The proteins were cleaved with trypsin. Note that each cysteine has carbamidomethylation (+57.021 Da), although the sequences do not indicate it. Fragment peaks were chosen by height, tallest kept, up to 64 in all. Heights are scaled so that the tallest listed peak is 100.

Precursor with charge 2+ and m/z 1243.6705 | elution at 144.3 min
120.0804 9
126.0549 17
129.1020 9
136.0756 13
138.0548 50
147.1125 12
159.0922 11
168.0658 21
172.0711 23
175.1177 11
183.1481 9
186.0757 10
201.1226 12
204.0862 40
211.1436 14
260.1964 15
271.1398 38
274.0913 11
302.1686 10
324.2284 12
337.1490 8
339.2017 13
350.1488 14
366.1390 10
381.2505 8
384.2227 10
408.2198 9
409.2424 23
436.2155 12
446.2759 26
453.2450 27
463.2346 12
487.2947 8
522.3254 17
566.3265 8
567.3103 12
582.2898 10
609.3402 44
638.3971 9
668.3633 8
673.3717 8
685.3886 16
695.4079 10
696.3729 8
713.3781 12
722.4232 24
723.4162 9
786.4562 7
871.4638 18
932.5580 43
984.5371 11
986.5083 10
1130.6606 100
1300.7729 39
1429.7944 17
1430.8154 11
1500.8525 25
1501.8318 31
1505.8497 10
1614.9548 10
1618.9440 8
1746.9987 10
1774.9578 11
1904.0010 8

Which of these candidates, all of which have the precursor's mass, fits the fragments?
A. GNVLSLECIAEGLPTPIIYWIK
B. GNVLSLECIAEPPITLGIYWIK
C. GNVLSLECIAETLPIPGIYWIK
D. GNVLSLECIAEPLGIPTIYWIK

Answer: A
The b and y ion matches total 15 for A, 13 for B, 13 for C and 13 for D.

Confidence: 99%
Interpreted peaks: y1-18 129.1020, Imm-Y 136.0756, y1 147.1125, Imm-W 159.0922, b2 172.0711, internal LP-28 183.1481, internal LS 201.1226, internal LP 211.1436, y2 260.1964, b3 271.1398, internal PII 324.2284, internal YW 350.1488, b4 384.2227, internal LPTP 409.2424, y3 446.2759, b5-18 453.2450, internal IYW 463.2346, internal PIIY 487.2947, internal PTPII 522.3254, b6-18 566.3265, b6-17 567.3103, y4 609.3402, internal PIIYW 673.3717, a7 685.3886, b7 713.3781, y5 722.4232, internal PIIYWI 786.4562, y7 932.5580, b9 986.5083, y9 1130.6606, y11 1300.7729, y12 1429.7944, y13 1500.8525